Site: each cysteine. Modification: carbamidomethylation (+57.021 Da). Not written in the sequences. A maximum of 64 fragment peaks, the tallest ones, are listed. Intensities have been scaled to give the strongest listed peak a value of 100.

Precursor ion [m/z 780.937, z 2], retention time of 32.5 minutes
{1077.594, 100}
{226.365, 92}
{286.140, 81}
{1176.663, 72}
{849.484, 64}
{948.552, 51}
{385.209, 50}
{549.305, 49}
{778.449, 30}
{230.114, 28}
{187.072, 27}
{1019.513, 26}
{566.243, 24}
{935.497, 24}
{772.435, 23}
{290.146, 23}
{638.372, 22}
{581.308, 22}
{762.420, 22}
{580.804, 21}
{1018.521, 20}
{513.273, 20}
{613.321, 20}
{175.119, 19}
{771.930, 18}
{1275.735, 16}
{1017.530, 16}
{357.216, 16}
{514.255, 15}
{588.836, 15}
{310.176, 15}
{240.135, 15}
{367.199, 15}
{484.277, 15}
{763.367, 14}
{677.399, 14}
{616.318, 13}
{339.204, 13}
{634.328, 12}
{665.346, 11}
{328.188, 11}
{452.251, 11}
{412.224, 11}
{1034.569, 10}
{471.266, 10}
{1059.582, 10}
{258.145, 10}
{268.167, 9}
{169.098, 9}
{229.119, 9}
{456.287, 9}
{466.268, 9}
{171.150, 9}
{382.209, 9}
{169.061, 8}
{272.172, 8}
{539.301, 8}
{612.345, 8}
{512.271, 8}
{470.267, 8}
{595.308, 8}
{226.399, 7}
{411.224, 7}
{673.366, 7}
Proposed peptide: EGVVVEVATKPAAYK
Assignment confidence: 0.99
Calculated monoisotopic mass: 1559.8559 Da; Matched intensity: 60%; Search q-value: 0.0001
Peaks accounted for: 1077.594 y10; 286.140 b3; 1176.663 y11; 849.484 y8; 948.552 y9; 385.209 b4; 549.305 y5; 778.449 y7; 187.072 b2; 772.435 precursor-H2O^2+ M+1; 638.372 y12^2+; 613.321 b6; 771.930 precursor-H2O^2+; 1275.735 y12; 357.216 a4; 588.836 y11^2+; 310.176 y2; 240.135 int(PAA); 367.199 b4-H2O; 484.277 b5; 677.399 y6; 328.188 int(VVE); 452.251 y4; 1059.582 y10-H2O; 258.145 a3; 169.098 int(PA); 229.119 int(VE); 466.268 b5-H2O; 169.061 b2-H2O; 539.301 y10^2+; 595.308 b6-H2O

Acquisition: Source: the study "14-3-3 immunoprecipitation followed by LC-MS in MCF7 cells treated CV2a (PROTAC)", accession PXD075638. Species of origin: Homo sapiens. Experimental condition: strain: MCF7; material: cells; extract: pan-14-3-3 immunoprecipitation. Protease used: trypsin. Instrument: Orbitrap Exploris 480; fragmentation: HCD.